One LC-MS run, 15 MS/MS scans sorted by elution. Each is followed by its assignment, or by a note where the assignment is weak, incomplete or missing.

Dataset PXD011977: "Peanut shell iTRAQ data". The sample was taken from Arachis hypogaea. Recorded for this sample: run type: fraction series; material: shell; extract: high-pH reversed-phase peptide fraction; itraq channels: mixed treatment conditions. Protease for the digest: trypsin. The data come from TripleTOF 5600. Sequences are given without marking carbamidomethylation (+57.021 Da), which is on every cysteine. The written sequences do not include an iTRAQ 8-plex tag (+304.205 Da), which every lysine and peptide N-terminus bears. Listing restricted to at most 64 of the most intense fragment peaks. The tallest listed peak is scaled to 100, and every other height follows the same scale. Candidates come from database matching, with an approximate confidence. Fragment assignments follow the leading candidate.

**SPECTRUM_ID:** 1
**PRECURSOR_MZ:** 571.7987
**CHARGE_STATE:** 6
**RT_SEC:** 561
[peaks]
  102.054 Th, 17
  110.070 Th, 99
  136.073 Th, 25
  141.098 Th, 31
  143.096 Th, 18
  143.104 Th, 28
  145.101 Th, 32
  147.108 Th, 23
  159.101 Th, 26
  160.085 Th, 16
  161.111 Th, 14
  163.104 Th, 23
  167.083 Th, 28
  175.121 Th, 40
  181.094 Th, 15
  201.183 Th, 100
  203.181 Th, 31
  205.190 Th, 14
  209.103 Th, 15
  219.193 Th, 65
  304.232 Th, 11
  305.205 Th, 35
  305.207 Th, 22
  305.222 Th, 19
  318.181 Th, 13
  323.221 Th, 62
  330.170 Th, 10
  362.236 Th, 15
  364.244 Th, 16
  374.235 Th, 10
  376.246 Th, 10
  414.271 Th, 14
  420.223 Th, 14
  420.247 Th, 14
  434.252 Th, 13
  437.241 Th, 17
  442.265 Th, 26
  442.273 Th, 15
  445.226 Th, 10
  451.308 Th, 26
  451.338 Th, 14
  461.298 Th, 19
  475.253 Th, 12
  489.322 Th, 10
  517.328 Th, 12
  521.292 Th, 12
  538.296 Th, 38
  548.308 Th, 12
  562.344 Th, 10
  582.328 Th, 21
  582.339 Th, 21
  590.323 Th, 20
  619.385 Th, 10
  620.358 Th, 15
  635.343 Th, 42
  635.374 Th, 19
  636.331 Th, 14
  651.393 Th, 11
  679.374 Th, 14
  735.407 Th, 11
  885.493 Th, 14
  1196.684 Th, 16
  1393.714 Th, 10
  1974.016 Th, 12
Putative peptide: no peptide assigned

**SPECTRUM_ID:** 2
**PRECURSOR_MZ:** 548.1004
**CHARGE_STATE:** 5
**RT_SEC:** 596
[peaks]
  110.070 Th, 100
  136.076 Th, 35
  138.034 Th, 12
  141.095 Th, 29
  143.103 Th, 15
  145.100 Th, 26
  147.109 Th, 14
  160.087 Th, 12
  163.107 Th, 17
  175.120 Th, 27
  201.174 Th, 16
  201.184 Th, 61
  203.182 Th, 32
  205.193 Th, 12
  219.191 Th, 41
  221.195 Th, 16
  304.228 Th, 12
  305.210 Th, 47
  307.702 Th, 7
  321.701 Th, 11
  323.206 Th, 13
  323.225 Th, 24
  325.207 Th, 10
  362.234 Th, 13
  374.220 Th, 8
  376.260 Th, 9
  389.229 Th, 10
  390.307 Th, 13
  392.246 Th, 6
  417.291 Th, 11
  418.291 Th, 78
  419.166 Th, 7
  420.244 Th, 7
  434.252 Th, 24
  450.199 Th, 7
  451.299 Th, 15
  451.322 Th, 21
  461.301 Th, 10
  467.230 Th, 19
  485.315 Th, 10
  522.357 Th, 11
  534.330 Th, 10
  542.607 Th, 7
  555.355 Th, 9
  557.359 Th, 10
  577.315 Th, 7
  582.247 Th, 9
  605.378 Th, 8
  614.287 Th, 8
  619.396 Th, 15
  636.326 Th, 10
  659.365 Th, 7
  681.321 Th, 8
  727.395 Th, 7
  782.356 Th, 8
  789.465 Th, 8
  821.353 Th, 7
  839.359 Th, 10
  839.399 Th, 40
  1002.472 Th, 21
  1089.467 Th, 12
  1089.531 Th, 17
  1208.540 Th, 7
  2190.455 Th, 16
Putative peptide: no confident match

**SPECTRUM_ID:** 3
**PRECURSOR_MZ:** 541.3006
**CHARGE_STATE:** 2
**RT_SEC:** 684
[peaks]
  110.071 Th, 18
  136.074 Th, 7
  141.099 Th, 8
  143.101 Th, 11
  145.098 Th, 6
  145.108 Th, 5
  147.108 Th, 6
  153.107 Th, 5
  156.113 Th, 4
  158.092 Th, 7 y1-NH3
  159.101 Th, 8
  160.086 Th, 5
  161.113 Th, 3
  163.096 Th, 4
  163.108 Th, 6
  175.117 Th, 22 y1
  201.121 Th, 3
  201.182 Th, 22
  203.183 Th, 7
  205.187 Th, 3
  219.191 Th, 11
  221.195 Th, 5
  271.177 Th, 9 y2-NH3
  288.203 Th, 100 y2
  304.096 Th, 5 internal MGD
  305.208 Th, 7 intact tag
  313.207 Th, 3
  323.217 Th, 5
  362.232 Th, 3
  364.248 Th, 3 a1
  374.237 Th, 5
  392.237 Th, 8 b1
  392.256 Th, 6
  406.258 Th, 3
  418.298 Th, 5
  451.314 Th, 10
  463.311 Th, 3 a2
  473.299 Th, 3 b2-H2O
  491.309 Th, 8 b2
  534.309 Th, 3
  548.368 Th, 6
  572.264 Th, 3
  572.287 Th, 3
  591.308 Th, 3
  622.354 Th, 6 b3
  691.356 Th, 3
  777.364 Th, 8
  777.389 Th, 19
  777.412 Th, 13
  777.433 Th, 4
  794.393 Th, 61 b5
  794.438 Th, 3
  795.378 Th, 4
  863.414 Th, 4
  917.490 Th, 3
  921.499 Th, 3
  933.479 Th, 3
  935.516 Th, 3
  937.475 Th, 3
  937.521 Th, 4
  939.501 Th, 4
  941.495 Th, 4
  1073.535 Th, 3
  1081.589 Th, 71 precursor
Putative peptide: SVMGDIR (prob. 45%)

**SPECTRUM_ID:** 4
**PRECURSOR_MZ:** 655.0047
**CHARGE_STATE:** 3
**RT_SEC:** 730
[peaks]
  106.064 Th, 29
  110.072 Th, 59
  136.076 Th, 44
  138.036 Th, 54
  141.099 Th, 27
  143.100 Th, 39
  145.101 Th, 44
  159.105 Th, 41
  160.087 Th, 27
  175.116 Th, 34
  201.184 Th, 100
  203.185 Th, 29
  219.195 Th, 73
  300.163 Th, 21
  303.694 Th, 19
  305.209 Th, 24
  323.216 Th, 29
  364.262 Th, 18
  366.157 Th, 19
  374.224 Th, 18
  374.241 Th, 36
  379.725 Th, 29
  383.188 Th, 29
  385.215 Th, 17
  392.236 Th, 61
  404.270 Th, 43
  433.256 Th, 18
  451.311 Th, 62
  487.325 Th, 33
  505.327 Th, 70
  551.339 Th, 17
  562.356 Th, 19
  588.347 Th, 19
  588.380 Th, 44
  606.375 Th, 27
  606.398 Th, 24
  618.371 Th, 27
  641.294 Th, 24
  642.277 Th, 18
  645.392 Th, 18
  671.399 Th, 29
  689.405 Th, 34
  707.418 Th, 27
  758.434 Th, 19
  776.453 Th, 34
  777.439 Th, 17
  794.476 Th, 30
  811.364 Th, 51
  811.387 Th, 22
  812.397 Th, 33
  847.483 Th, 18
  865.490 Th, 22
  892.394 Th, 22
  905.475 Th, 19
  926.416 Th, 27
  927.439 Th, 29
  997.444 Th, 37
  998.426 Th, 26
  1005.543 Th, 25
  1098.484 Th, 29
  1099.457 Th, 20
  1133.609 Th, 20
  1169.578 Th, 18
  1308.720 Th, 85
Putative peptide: not identified

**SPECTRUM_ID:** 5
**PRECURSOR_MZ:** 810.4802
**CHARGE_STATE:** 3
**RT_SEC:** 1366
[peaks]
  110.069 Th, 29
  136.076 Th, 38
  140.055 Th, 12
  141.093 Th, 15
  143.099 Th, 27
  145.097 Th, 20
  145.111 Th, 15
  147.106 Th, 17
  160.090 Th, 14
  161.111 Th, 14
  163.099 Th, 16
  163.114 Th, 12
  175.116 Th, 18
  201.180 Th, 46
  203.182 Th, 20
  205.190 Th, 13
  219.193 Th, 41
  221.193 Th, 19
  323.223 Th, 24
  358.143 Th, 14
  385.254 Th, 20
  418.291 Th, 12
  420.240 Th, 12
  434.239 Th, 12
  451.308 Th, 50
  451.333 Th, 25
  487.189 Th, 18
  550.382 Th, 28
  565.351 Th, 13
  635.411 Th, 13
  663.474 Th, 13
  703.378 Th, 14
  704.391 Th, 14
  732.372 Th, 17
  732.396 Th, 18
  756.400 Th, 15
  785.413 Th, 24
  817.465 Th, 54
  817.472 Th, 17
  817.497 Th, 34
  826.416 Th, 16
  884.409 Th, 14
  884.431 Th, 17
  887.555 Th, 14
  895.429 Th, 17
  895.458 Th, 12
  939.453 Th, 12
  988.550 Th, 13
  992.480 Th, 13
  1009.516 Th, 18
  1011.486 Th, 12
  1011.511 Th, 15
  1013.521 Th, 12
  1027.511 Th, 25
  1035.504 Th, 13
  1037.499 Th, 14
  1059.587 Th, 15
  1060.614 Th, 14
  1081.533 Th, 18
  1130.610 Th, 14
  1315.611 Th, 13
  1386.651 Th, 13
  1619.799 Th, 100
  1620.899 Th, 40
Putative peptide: no confident match

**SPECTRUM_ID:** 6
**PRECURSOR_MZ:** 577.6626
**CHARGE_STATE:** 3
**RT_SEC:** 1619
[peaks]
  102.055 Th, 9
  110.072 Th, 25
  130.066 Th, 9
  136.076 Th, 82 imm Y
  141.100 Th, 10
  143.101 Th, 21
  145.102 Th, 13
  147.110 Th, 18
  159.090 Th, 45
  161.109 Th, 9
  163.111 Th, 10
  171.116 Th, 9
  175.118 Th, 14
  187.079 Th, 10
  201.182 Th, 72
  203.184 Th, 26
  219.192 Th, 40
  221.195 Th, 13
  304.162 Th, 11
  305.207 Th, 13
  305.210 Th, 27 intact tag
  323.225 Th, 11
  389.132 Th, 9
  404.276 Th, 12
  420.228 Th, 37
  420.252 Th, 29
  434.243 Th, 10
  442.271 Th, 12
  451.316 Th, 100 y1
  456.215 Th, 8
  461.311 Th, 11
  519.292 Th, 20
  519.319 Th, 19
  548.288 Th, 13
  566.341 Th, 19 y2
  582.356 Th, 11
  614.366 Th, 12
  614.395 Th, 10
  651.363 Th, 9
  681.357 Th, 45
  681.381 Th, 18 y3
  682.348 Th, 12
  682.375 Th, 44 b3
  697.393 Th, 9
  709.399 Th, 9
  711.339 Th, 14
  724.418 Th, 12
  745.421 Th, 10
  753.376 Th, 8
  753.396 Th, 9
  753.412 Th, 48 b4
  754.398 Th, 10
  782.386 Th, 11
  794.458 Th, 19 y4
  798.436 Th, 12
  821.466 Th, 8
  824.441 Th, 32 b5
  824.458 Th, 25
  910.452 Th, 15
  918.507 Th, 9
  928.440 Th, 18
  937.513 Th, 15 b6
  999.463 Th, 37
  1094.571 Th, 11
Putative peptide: DVYAAIIDDK (prob. 90%)

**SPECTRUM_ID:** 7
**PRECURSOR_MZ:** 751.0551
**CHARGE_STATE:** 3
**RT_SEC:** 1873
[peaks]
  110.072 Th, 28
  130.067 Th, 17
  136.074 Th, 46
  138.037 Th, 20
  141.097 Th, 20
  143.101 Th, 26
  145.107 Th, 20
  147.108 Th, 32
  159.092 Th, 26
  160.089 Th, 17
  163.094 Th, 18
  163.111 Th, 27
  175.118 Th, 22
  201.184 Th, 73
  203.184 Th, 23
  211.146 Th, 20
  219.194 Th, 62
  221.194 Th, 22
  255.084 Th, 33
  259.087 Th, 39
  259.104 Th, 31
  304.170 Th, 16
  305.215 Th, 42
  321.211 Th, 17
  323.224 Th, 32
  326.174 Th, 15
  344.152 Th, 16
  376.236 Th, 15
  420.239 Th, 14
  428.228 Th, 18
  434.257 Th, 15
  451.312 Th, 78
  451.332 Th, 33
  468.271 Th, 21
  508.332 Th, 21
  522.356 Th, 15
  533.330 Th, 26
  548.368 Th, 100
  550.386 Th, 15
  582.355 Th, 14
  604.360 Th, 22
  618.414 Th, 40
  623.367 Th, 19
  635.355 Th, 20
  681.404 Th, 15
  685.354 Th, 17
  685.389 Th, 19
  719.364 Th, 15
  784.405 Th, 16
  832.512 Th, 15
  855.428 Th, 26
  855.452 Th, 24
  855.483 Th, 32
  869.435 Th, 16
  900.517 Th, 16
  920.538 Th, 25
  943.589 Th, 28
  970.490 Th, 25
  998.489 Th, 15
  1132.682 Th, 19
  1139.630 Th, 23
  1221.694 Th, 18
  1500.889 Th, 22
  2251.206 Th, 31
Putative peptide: unknown

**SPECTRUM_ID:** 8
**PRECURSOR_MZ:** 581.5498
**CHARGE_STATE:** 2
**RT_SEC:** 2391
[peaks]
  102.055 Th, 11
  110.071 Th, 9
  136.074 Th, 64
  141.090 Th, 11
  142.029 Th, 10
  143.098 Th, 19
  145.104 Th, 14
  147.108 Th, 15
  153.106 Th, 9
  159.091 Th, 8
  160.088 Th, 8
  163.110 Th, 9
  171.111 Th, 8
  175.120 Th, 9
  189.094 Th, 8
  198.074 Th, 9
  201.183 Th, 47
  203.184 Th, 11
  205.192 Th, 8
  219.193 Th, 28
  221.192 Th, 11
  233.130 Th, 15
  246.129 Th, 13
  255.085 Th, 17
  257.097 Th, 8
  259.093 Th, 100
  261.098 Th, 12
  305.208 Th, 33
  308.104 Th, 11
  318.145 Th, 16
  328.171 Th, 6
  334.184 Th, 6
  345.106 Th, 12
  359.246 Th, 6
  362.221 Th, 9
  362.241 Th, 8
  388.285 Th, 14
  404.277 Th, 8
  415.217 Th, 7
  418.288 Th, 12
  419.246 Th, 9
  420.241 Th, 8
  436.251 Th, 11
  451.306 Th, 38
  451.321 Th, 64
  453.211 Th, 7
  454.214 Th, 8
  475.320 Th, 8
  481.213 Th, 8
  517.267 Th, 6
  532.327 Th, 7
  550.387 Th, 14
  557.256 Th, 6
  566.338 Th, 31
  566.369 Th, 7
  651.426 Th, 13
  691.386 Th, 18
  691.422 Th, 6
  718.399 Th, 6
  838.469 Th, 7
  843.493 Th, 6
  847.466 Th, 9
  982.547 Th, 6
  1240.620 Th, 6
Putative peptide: no peptide assigned

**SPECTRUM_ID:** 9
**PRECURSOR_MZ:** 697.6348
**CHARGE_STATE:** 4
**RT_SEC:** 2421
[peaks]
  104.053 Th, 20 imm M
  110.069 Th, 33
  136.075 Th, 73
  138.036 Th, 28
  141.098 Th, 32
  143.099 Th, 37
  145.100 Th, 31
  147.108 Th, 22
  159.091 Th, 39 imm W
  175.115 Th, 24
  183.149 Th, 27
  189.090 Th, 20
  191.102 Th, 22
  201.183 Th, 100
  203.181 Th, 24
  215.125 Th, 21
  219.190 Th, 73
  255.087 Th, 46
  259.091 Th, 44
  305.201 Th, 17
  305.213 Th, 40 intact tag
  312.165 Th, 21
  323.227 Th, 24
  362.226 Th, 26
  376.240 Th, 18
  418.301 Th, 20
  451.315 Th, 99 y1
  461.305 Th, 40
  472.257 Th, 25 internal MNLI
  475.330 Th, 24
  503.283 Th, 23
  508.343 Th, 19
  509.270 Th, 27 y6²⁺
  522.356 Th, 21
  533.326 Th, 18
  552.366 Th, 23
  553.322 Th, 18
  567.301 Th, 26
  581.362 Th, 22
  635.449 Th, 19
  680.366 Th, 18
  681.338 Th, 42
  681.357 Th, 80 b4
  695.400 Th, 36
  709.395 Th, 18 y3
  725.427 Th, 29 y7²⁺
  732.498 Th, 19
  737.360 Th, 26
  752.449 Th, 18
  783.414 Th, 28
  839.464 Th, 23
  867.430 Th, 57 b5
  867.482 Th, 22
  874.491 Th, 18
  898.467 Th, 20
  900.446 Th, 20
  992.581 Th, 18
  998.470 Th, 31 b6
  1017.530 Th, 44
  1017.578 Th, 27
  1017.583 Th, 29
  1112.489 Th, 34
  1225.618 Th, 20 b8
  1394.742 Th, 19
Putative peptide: GFGDWMNLIKPPNEEK (prob. 90%)

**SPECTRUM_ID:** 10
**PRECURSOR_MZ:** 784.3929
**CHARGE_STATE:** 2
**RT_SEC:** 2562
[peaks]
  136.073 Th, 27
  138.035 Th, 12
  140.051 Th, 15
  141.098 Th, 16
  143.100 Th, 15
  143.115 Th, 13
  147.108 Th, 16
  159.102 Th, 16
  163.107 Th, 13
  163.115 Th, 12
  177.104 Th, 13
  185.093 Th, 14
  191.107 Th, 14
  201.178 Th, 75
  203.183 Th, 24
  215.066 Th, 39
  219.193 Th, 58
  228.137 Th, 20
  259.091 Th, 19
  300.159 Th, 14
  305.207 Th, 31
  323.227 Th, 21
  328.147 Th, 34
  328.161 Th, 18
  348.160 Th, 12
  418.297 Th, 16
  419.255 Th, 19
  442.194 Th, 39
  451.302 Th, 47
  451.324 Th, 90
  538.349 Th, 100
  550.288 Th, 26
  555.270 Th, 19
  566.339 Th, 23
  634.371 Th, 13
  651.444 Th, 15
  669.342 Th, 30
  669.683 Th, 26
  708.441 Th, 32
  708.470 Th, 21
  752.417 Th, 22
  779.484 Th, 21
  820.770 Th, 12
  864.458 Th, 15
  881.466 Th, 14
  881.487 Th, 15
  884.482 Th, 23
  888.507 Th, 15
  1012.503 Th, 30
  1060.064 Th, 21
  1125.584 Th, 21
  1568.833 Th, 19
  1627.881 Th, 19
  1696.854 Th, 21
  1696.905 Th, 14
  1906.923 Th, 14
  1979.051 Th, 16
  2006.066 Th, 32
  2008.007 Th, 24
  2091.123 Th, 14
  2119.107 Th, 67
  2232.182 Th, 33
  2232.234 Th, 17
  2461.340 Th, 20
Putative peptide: no confident match

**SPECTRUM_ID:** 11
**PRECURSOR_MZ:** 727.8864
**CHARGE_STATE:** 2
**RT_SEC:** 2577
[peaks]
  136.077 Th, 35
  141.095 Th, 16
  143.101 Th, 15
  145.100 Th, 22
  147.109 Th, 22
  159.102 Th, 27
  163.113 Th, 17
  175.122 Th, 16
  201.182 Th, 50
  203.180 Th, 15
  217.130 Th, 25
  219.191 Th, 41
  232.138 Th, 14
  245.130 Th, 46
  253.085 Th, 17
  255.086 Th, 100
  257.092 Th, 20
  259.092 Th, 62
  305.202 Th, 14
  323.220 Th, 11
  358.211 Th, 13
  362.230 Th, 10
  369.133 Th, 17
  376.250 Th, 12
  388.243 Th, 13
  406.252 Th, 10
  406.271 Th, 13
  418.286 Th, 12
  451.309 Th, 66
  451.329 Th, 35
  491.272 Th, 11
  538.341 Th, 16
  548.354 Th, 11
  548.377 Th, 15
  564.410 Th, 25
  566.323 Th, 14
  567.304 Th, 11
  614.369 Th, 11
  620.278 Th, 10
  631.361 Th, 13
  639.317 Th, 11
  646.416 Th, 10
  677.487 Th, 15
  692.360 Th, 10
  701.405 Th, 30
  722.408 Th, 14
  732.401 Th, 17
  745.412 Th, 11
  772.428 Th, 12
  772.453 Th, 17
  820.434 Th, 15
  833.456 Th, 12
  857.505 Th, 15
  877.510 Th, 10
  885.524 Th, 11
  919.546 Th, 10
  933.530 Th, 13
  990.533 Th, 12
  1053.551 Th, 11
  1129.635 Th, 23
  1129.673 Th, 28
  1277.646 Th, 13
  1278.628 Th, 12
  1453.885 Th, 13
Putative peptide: unknown

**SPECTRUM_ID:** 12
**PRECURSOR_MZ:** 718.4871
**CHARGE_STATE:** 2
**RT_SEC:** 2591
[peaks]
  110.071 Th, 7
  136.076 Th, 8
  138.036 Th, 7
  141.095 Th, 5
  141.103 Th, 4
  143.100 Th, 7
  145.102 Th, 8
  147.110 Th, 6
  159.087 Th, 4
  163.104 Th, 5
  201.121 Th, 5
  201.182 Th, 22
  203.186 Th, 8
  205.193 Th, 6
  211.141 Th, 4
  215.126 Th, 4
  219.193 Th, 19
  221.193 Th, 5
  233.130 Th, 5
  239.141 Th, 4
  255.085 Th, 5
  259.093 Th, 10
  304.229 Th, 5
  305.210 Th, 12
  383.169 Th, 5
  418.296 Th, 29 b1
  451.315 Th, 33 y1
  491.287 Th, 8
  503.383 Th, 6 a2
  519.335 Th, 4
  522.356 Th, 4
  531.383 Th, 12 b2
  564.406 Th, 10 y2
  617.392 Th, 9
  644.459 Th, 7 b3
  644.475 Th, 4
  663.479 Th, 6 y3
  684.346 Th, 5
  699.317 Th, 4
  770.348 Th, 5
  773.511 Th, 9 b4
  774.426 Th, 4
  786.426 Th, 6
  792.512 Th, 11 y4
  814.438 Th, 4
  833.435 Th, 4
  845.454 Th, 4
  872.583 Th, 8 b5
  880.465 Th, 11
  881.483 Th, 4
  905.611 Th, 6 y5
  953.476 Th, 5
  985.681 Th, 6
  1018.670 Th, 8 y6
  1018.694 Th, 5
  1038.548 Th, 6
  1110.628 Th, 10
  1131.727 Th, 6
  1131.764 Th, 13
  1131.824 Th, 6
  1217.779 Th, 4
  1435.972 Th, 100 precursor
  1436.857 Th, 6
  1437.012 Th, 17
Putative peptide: LLLEVLK (prob. 80%)

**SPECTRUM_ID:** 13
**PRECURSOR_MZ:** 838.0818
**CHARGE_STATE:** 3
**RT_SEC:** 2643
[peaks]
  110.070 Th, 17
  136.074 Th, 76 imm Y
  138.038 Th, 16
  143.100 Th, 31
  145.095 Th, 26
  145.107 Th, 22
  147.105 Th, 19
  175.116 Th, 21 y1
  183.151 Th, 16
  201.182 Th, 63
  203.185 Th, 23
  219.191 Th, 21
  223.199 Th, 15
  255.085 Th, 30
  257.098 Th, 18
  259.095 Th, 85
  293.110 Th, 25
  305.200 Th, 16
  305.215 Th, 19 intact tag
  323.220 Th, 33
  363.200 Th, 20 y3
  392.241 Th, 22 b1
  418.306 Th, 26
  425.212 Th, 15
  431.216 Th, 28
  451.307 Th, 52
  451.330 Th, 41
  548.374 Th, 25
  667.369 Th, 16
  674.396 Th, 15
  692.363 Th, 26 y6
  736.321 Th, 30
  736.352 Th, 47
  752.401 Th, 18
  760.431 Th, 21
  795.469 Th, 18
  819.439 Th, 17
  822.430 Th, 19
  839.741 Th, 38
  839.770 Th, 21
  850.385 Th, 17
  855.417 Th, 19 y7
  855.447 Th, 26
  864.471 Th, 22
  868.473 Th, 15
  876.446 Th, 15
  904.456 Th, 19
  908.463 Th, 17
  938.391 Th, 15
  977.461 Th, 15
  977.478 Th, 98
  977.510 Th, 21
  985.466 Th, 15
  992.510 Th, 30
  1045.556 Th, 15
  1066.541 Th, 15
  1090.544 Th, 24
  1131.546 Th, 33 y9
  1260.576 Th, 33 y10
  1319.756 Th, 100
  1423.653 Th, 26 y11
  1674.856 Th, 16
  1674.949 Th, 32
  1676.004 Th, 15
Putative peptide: SGNGDLQIYEFEYTIDSTR (prob. 60%)

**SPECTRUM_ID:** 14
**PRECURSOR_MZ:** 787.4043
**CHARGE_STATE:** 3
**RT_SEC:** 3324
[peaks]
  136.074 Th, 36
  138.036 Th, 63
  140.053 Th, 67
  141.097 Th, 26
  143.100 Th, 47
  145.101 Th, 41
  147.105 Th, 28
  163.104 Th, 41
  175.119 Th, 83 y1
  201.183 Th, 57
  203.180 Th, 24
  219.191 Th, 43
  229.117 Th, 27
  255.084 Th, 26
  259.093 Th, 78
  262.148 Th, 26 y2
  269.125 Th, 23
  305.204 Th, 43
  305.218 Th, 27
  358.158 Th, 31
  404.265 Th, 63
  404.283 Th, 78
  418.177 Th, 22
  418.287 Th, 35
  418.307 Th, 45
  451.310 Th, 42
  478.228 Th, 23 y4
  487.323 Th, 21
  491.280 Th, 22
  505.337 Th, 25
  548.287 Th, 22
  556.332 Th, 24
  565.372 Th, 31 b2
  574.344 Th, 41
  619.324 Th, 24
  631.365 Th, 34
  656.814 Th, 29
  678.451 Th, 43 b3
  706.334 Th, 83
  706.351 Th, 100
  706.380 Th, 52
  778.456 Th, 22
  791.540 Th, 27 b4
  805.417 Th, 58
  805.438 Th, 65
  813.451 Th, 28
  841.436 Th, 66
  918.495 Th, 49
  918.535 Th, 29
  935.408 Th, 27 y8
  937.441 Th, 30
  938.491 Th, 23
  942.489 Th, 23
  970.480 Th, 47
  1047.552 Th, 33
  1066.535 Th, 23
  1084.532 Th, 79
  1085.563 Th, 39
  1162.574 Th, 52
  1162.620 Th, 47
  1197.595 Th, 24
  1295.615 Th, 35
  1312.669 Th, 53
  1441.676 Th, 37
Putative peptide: LFLLFNGTSGAENVDSESR (prob. 85%)

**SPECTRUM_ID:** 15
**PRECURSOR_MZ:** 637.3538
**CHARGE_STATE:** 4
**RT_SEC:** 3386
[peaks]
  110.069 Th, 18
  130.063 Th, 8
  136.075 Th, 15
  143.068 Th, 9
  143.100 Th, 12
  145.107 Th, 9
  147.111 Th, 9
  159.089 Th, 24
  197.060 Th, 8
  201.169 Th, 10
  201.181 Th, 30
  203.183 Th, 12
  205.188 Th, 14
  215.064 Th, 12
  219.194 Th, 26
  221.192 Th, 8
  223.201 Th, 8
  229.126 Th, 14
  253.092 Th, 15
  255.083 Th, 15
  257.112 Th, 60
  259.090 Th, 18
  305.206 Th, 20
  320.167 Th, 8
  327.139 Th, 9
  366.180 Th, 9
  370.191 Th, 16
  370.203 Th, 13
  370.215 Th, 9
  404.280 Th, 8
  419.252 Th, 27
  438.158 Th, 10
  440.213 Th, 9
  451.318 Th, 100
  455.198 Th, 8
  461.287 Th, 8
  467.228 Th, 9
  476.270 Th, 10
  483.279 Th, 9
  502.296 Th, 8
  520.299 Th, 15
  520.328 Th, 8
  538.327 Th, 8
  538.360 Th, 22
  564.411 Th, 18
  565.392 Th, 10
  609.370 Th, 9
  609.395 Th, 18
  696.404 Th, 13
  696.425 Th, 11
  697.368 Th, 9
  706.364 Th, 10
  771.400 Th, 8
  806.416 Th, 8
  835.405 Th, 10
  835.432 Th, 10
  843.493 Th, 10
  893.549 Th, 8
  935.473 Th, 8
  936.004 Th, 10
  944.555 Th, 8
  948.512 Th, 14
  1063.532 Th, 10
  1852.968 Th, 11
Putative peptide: unidentified